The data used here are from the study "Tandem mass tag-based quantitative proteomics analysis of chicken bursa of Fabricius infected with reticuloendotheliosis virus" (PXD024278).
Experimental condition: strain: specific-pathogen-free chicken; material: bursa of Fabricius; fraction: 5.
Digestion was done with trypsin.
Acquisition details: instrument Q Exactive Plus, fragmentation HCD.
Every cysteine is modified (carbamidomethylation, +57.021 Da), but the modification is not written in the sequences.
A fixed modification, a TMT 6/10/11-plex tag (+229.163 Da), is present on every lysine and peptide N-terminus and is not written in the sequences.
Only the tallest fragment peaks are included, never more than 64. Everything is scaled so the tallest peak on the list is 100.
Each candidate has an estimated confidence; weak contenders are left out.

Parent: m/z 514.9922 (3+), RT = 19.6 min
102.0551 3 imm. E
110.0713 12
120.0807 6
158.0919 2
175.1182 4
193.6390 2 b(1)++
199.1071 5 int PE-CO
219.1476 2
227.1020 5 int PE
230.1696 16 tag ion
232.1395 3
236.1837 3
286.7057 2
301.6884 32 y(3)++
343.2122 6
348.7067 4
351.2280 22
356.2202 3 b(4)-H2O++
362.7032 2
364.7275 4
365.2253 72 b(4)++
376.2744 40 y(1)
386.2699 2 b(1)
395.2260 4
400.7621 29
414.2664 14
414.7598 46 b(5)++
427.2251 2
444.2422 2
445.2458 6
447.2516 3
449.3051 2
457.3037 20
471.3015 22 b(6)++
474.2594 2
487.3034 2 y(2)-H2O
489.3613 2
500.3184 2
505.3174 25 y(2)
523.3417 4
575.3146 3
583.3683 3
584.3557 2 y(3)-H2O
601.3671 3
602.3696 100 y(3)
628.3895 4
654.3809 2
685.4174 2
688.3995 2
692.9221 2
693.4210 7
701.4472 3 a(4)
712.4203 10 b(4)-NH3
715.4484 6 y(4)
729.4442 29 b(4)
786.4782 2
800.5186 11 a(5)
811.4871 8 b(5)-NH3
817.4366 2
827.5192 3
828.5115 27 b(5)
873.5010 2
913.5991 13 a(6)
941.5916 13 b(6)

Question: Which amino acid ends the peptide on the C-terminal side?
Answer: Lysine (K).

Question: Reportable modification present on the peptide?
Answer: No, there is none to report.

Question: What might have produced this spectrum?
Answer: RITEVIPEK
Match confidence: 99%

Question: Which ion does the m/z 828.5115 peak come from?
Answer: mz=828.5115; ion=b(5); description=the first 5 residues (RITEV), charge 1+

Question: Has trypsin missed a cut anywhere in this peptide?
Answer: It contains 1, located after R1.

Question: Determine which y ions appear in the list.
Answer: y1, y2, y3 and y4.